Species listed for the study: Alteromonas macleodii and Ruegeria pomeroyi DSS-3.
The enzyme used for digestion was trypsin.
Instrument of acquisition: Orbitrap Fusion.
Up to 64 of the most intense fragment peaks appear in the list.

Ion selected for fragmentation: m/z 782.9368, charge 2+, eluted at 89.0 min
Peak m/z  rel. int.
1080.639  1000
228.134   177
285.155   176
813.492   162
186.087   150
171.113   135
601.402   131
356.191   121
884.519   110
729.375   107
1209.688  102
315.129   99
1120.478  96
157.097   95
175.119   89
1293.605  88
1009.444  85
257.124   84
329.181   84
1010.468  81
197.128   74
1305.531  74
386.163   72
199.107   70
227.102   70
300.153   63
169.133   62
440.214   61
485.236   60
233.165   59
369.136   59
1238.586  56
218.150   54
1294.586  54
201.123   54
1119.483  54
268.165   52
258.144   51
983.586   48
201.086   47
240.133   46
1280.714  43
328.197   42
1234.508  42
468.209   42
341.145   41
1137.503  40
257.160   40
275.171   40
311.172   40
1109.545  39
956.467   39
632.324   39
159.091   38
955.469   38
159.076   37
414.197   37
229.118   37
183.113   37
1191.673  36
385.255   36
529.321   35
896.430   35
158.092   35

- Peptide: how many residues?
  15 residues.

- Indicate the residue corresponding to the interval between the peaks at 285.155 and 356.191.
  For a gap of 71.036, the match is alanine (A), with residue mass 71.037.

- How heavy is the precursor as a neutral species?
  1563.859 Da [(m/z − 1.00728) × 2].

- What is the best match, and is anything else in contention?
  VANAEPVAPDLVLTR, firm, 99%

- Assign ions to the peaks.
  158.092 [y1-NH3]; 169.133 [internal-PV-CO]; 171.113 [b2]; 175.119 [y1]; 186.087 [internal-AN]; 197.128 [internal-PV]; 199.107 [internal-EP-CO]; 201.086 [internal-AE]; 201.123 [internal-DL-CO]; 227.102 [internal-EP]; 229.118 [internal-DL]; 257.124 [internal-ANA]; 257.160 [a3]; 268.165 [internal-PVA]; 285.155 [b3]; 315.129 [internal-NAE]; 328.197 [a4]; 356.191 [b4]; 386.163 [internal-ANAE]; 468.209 [b5-NH3]; 485.236 [b5]; 601.402 [y5]; 884.519 [y8]; 983.586 [y9]; 1080.639 [y10]; 1191.673 [y11-H2O]; 1209.688 [y11]; 1280.714 [y12]
Further peaks fit a co-eluting peptide: ASIGVQDFDDEIQK, 2+, precursor 782.88. Ions: 159.076 [b2]; 275.171 [y2]; 329.181 [b4]; 632.324 [y5]; 1009.444 [y8]; 1137.503 [y9]